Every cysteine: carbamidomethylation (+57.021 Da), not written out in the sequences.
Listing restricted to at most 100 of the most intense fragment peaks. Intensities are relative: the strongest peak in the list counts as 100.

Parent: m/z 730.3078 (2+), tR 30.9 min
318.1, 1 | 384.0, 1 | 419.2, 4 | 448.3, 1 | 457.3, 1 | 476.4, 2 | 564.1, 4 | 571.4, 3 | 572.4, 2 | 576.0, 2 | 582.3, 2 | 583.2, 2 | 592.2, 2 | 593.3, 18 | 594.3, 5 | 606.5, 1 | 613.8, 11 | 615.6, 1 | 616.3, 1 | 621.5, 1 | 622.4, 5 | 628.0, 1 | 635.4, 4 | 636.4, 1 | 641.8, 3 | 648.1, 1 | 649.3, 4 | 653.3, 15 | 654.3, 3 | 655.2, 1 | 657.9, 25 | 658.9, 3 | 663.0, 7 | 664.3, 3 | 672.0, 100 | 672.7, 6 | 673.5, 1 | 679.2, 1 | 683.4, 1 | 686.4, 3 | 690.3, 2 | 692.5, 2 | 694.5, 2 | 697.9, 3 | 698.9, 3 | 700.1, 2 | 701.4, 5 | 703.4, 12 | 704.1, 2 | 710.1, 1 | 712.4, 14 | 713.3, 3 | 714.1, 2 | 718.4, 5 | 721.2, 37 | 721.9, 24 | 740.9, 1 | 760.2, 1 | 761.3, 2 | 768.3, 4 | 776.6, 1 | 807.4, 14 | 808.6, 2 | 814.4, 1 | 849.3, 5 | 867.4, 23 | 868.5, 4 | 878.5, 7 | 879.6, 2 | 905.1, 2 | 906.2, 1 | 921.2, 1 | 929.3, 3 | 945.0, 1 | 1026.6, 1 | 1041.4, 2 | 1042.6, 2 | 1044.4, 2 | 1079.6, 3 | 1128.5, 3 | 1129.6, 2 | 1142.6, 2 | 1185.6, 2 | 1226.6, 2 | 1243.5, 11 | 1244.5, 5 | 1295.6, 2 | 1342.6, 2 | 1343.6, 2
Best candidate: DMATYADVNM(+15.99)DVV
Est. probability: 99%
Chemical formula: C60H94N14O24S2
Precursor error: +0.2 ppm
Bonds covered: 7 of 12
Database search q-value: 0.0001
Neutral mass: 1458.601 Da
Order not fixed by the main ion series: D1-T4, N9-M10
Ions assigned: y5 (593.3), y7 (807.4), y8 (878.5), y9 (1041.4), b4 (419.2), b6 (653.3), b7 (768.3), b8 (867.4), b10 (1128.5), b11 (1243.5), b6-H2O (635.4), b8-H2O (849.3), b11-NH3 (1226.6), prec-H2O^2+ (721.2), y5 isotope (594.3), b6-H2O isotope (636.4), b6 isotope (654.3), y7 isotope (808.6), b8 isotope (868.5), y8 isotope (879.6), b10 isotope (1129.6), b11 isotope (1244.5)

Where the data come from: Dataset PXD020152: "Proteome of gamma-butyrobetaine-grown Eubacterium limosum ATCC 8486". The analysed material came from Eubacterium limosum. Conditions of this sample: strain: ATCC 8486; genome: CP019962.1; material: cells; treatment: gamma-butyrobetaine as growth substrate; dose: 50 mM; medium: defined anaerobic low salt medium. For digestion, trypsin was used. Measurements were performed with Orbitrap Fusion as the instrument. The fragment scans are low resolution (about ±0.5 m/z).